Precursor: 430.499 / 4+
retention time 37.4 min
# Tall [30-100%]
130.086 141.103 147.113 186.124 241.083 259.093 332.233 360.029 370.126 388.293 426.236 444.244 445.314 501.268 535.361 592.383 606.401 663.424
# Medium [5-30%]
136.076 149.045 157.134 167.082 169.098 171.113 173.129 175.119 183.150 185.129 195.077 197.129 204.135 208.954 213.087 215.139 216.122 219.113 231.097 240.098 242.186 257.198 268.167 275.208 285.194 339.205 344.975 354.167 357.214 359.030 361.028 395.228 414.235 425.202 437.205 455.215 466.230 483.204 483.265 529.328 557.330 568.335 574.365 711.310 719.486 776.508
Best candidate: [+57.0215]-KVESLQEEIAFLKK
Conf.: 70%
Also possible: K[+57.0215]VESLQEEIAFLKK (15%)
From protein: Vimentin (Vim, P20152)
Location: 223-236
Ion assignments (best match):
* 130.09 = y1-NH3
* 147.11 = y1
* 186.12 = b1
* 257.20 = a2
* 268.17 = b2-NH3
* 275.21 = y2
* 285.19 = b2
* 388.29 = y3
* 414.24 = b3
* 501.27 = b4
* 535.36 = y4
* 606.40 = y5
* 719.49 = y6

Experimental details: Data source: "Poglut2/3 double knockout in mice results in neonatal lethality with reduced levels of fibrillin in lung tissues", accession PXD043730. Species: Mus musculus. The digest was prepared with trypsin. Instrument used: Q Exactive. Fragmentation used: HCD.